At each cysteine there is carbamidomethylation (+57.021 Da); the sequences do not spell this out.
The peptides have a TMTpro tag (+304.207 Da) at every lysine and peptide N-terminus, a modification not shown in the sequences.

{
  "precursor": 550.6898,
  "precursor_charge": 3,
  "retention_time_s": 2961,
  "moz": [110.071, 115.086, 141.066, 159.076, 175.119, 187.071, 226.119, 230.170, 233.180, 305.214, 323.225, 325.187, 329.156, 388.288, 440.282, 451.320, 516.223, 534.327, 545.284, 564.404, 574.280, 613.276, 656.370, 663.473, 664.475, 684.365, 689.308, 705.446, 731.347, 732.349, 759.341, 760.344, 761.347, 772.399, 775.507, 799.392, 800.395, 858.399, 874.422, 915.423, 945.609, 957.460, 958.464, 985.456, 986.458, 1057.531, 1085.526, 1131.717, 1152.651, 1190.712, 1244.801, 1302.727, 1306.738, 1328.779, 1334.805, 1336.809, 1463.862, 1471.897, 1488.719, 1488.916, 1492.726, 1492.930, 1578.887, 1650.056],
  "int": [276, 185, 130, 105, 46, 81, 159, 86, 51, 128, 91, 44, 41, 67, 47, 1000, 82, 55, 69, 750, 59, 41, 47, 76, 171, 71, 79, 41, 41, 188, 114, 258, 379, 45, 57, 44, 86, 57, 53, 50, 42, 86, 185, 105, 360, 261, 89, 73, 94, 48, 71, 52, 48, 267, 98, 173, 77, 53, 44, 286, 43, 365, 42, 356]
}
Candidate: TISVLQKPR
Match confidence: 0.40
Other candidates: GRPSRAGVLK isolated at M+1 (prob. 0.05); something unlisted (prob. 0.55)
Measured neutral mass: 1649.048 Da
Identified fragments for the leading candidate: y(1) (175.119) | y(5) (945.609) | y(7) (1131.717) | y(8) (1244.801) | b(4) (705.446) | precursor (1650.056) | tag ion (305.214)

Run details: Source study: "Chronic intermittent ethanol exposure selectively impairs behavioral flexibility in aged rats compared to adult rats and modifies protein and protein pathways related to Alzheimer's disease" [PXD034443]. The biological material was derived from Rattus norvegicus. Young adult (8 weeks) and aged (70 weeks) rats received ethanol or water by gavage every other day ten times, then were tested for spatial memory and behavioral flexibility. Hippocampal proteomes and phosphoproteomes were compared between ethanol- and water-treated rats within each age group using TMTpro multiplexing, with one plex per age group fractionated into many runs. Experimental condition: material: hippocampus; time: aged (70 weeks old at start); tmt mix: ethanol gavage and water gavage rats; fraction: 22. Protein cleavage by trypsin. Mass spectrometer: Q Exactive HF.